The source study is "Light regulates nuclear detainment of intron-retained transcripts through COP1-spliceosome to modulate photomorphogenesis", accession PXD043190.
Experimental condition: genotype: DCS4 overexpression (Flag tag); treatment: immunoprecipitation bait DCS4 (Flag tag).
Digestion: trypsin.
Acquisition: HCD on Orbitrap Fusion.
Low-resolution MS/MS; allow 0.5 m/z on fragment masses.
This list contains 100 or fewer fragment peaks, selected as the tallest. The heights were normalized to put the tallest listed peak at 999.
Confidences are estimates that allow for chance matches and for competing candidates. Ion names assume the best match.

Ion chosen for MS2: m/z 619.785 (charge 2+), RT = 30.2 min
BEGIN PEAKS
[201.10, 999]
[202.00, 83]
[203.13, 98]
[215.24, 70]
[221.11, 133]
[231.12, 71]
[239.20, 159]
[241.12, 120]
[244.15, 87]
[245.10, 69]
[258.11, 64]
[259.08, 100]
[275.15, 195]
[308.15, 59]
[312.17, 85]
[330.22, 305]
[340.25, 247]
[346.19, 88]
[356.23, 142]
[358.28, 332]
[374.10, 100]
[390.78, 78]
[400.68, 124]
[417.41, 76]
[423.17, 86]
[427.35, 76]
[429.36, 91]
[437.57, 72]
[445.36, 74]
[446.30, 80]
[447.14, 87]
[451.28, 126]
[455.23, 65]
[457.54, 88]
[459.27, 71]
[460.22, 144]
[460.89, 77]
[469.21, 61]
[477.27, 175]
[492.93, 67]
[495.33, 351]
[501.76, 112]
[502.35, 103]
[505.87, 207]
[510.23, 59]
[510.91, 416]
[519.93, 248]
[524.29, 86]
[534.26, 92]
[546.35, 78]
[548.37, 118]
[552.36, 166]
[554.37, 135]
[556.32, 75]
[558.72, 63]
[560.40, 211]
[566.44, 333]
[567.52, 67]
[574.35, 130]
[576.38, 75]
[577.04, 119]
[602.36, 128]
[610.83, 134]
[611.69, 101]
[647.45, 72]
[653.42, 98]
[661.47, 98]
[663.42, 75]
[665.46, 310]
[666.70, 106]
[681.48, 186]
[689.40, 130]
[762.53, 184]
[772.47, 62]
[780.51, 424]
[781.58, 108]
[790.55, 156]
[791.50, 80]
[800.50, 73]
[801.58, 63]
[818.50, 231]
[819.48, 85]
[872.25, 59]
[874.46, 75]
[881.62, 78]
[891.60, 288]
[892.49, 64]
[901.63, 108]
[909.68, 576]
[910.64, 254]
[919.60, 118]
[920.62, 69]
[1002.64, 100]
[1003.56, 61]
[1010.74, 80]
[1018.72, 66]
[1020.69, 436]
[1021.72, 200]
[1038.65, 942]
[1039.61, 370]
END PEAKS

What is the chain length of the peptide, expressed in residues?
It contains 11 residues.

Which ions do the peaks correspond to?
y2 +TT = 221.11 | y3 +H = 358.28 | y4 +H = 495.33 | y5 +A = 566.44 | y6 +V = 665.46 | y7 +D = 780.51 | y7 2+ = 390.78 | y8 +E = 909.68 | y9 +E = 1038.65 | y9 2+ = 519.93 | y10 2+ +L = 576.38 | b2 +SL = 201.10 | b3 +E = 330.22 | b4 +E = 459.27 | b5 +D = 574.35 | b8 +VAH = 881.62 | y3-H2O = 340.25 | y5-H2O = 548.37 | y6-H2O = 647.45 | b3-H2O = 312.17 | b5-H2O = 556.32 | a5 = 546.35 | parent-H2O 2+ = 610.83 | y5 M+1 = 567.52 | y7 M+1 = 781.58 | y8 M+1 = 910.64 | y9 M+1 = 1039.61

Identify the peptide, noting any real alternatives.
SLEEDVAHHTT
Confidence: near certain